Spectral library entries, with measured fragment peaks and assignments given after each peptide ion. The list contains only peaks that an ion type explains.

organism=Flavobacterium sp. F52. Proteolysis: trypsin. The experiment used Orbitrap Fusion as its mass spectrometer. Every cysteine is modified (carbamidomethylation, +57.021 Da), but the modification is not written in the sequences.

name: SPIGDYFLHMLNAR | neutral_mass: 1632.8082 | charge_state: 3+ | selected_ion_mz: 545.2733
298.172 : 61 "b3"
336.117 : 64 "internal GDY"
343.169 : 38 "y3-NH3"
473.281 : 144 "y4"
501.265 : 66 "y8(2+)"
516.263 : 472 "y13(3+)"
539.271 : 45 "prec-H2O(3+)"
582.798 : 134 "y9(2+)"
604.331 : 90 "y5"
631.812 : 38 "y10-NH3(2+)"
640.309 : 57 "y10(2+)"
659.815 : 84 "y11-H2O(2+)"
668.823 : 913 "y11(2+)"
669.326 : 931 "y11(2+) 13C"
725.366 : 999 "y12(2+)"
730.359 : 51 "b13(2+)"
741.375 : 173 "y6"
773.895 : 42 "y13(2+)"
780.359 : 65 "b7"
854.468 : 70 "y7"
893.431 : 54 "b8"
Match confidence: 99%

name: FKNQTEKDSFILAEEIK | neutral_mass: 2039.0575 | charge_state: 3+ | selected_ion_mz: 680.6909
260.198 : 134 "y2"
276.170 : 214 "b2"
518.277 : 183 "b4"
539.761 : 92 "b9(2+)"
589.313 : 391 "y5"
604.789 : 94 "b10-NH3(2+)"
613.292 : 161 "b10(2+)"
631.670 : 232 "y16(3+)"
646.854 : 122 "y11(2+)"
647.354 : 177 "y11(2+) 13C"
661.328 : 253 "b11-NH3(2+)"
669.840 : 278 "b11(2+)"
675.019 : 472 "prec-NH3(3+)"
702.401 : 999 "y6"
717.377 : 126 "b12-H2O(2+)"
726.376 : 181 "b12(2+)"
726.878 : 220 "b12(2+) 13C"
761.906 : 140 "b13(2+)"
762.401 : 154 "b13(2+) 13C"
815.482 : 489 "y7"
817.430 : 125 "b14-H2O(2+)"
874.448 : 97 "y15-NH3(2+)"
882.949 : 643 "y15(2+)"
947.491 : 132 "b16(2+)"
962.553 : 110 "y8"
Match confidence: 99%

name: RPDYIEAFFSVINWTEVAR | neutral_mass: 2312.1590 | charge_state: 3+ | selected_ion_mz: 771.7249
246.157 : 51 "y2"
345.228 : 38 "y3"
387.691 : 34 "b6(2+)"
423.212 : 55 "b7(2+)"
474.268 : 98 "y4"
485.760 : 38 "y8-H2O(2+)"
494.761 : 254 "y8(2+)"
496.745 : 124 "b8(2+)"
544.298 : 37 "y9(2+)"
570.275 : 161 "b9(2+)"
575.313 : 417 "y5"
579.297 : 41 "y10-NH3(2+)"
604.788 : 621 "b10-H2O(2+)"
613.793 : 397 "b10(2+)"
654.321 : 611 "b11-H2O(2+)"
654.825 : 679 "b11-NH3(2+)"
661.347 : 119 "y11(2+)"
663.324 : 134 "b11(2+)"
663.829 : 178 "b11(2+) 13C"
719.873 : 300 "b12(2+)"
761.392 : 606 "y6"
765.719 : 111 "prec-H2O(3+)"
766.052 : 720 "prec-NH3(3+)"
776.893 : 117 "b13(2+)"
845.415 : 247 "b7"
858.408 : 66 "y7-NH3"
869.933 : 124 "b14(2+)"
870.438 : 157 "b14(2+) 13C"
875.435 : 999 "y7"
976.478 : 47 "b16-NH3(2+)"
988.521 : 571 "y8"
992.485 : 188 "b8"
1087.593 : 32 "y9"
1139.560 : 47 "b9"
1174.621 : 43 "y10"
1175.624 : 44 "y10 13C"
1208.568 : 89 "b10-H2O"
Match confidence: 98%

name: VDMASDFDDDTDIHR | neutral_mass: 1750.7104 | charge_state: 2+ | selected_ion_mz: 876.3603
312.176 : 268 "y2"
346.143 : 661 "b3"
405.144 : 60 "internal DMAS"
417.179 : 407 "b4"
425.262 : 162 "y3"
476.219 : 44 "a5"
486.200 : 60 "b5-H2O"
504.216 : 123 "b5"
540.289 : 171 "y4"
567.247 : 79 "y9(2+)"
601.222 : 117 "b6-H2O"
619.235 : 500 "b6"
624.758 : 200 "y10(2+)"
641.336 : 376 "y5"
668.277 : 280 "y11(2+)"
703.790 : 556 "y12(2+)"
738.309 : 76 "a7"
756.361 : 333 "y6"
760.307 : 195 "y13-H2O(2+)"
766.303 : 256 "b7"
769.313 : 999 "y13(2+)"
826.823 : 424 "y14(2+)"
853.390 : 41 "y7-H2O"
867.352 : 876 "prec-H2O(2+)"
871.388 : 707 "y7"
881.332 : 90 "b8"
986.413 : 837 "y8"
996.370 : 136 "b9"
1133.483 : 388 "y9"
1248.514 : 363 "y10"
1335.544 : 193 "y11"
1336.549 : 299 "y11 13C"
1406.586 : 53 "y12"
Match confidence: 99%